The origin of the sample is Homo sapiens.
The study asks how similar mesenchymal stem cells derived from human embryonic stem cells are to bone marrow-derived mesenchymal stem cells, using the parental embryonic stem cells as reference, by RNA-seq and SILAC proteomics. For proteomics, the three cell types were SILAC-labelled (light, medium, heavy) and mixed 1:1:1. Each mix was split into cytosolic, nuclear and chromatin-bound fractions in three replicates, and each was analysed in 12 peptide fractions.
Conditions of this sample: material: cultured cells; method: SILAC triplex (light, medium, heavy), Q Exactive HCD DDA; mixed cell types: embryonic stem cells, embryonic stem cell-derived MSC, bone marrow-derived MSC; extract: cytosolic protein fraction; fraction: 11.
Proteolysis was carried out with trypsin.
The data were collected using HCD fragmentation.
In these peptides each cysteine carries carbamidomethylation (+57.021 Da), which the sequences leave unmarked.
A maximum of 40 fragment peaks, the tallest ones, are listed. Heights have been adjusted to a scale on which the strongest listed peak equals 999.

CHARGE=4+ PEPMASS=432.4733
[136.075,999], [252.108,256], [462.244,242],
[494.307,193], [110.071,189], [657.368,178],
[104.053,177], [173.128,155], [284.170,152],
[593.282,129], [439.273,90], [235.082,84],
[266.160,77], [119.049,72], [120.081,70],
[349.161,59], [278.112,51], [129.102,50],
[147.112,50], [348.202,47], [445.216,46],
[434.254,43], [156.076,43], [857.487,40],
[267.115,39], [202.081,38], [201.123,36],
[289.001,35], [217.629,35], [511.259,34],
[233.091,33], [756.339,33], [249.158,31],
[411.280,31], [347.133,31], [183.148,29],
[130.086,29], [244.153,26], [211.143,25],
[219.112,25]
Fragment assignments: 104.053 is imm M, 110.071 is imm H, 129.102 is y1-H2O, 130.086 is y1-NH3, 136.075 is imm Y, 147.112 is y1, 173.128 is internal SI-CO, 183.148 is internal PL-CO, 201.123 is internal SI, 202.081 is internal NS, 211.143 is internal PL, 235.082 is b2-NH3, 252.108 is b2, 266.160 is y2-H2O, 278.112 is internal YN, 284.170 is y2, 348.202 is internal HPL, 349.161 is b3, 445.216 is b4-NH3, 462.244 is b4, 494.307 is y4, 593.282 is b5, 657.368 is y5, 756.339 is b6, 857.487 is y7
Potential peptides: {"NHPLMYNSIYPIHK": "high, 99%"}
Formula: C80H119N21O20S; Precursor mass error: -1.2 ppm; From protein: Semaphorin-3C (SEMA3C, Q99985); Residues: 403-416; Taxon: Homo sapiens; Observed mass: 1725.864 Da; Order taken from the database: N1-H2, S8-I9, P11-I12